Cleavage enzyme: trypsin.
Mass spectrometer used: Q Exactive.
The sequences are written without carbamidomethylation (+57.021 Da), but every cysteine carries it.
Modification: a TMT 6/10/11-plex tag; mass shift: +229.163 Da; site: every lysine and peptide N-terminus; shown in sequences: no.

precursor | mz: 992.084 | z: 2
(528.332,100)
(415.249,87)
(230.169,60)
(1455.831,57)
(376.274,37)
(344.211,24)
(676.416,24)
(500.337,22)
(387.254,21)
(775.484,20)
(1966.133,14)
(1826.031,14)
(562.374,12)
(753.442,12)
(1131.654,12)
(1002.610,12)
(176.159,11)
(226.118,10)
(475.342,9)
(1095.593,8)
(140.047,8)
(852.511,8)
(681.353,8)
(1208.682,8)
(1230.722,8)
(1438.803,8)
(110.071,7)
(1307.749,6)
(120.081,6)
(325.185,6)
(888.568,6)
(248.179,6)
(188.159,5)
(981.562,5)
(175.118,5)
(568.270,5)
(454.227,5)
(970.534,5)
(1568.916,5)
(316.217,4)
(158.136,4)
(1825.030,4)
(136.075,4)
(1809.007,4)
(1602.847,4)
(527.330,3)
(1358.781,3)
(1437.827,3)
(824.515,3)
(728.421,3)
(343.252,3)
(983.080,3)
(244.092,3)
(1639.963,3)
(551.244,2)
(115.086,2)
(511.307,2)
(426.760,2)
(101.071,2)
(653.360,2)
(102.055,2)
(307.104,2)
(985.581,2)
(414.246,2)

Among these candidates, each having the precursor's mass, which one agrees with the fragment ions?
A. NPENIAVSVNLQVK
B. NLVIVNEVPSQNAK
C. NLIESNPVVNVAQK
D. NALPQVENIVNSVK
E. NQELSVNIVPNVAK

Answer: D
Number of matched b and y ions: 4 for A, 3 for B, 3 for C, 23 for D and 3 for E.

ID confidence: 99%
Interpreted peaks: immonium Q (101.07), immonium E (102.06), internal PQ (226.12), intact tag (230.17), internal EN (244.09), a1 (316.22), internal PQV (325.19), b1 (344.21), y1 (376.27), a2 (387.25), b2 (415.25), internal PQVE (454.23), y2 (475.34), a3 (500.34), b3-NH3 (511.31), b3 (528.33), y3 (562.37), internal PQVEN (568.27), y4 (676.42), internal PQVENI (681.35), y11++ (728.42), b5 (753.44), y5 (775.48), a6 (824.52), b6 (852.51), y6 (888.57), b7 (981.56), precursor-H2O++ (983.08), y7-NH3 (985.58), y7 (1002.61), b8 (1095.59), y8 (1131.65), b9 (1208.68), y9 (1230.72), b10 (1307.75), y10 (1358.78), y11-H2O (1437.83), y11-NH3 (1438.80), y11 (1455.83), y12 (1568.92), y13 (1639.96)